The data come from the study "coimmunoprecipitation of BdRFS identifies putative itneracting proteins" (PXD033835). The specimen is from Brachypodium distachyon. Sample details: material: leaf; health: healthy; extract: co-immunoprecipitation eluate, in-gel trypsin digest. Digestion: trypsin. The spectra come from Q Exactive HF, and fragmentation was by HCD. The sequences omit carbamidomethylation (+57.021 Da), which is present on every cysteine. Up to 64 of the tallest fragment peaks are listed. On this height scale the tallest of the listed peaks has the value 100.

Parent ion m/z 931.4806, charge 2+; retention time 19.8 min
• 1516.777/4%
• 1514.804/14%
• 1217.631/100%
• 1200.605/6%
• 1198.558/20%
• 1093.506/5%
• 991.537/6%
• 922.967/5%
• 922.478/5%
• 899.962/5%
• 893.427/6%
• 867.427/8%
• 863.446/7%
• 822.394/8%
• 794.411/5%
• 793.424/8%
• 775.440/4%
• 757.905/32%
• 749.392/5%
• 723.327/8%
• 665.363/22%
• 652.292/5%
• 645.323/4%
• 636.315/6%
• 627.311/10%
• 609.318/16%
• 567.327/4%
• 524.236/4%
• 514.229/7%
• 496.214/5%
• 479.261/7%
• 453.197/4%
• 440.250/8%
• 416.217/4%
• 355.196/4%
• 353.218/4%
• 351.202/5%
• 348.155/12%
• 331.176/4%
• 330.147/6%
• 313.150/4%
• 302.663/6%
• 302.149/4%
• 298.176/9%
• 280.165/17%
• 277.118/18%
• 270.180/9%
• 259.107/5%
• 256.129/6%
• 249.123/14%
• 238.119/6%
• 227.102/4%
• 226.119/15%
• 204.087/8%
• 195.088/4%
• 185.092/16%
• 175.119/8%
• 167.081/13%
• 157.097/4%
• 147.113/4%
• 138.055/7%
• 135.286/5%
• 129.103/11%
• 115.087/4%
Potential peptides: {"EFAPSIPEKNISCLTR": 0.99}
Modifications: only the fixed ones; Formula: C81H132N22O26S; Calculated monoisotopic mass: 1860.9404 Da; Precursor error: +3.4 ppm; Share of listed intensity explained: 62%; Backbone bonds with an ion: 8 of 15; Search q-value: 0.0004; From protein: Malate dehydrogenase (LOC100841049, I1I4Q0); Location: 143-158; Taxon: Brachypodium distachyon
What each peak is:
1217.631 y10
757.905 y13 2+
277.118 b2
280.165 int PSI-H2O
185.092 int PS
609.318 y10 2+
249.123 a2
1514.804 y13
167.081 int PS-H2O
348.155 b3
627.311 b6-H2O
298.176 int PSI
793.424 y14 2+
175.119 y1
514.229 b5-H2O
863.446 y7
256.129 int APS
330.147 b3-H2O
991.537 y8
636.315 y5
238.119 int APS-H2O
1200.605 y10-NH3
922.478 p-H2O 2+
749.392 y6
259.107 b2-H2O
922.967 p-NH3 2+
157.097 int PS-CO
355.196 int PEK
645.323 b6
227.102 int PE